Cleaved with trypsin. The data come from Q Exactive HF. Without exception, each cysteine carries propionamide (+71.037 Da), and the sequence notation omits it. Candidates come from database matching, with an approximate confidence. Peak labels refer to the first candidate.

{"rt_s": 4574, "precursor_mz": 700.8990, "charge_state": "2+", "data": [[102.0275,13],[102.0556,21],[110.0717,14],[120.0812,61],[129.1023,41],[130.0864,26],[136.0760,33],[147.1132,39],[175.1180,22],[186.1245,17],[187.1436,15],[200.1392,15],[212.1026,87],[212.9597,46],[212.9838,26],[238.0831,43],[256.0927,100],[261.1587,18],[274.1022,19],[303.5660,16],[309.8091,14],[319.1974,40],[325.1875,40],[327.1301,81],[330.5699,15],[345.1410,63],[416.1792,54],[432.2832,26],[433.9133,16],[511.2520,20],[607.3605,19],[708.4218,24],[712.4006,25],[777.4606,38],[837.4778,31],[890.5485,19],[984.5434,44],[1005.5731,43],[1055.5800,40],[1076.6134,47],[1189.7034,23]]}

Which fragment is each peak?
immonium Y = 136.0760; y1 = 175.1180; b2 = 212.1026; b3 = 325.1875; b5 = 511.2520; y5 = 607.3605; y7 = 777.4606; y8 = 890.5485; y9 = 1005.5731; y10 = 1076.6134; y11 = 1189.7034

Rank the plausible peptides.
PNLADLAVYGVLR (very strong)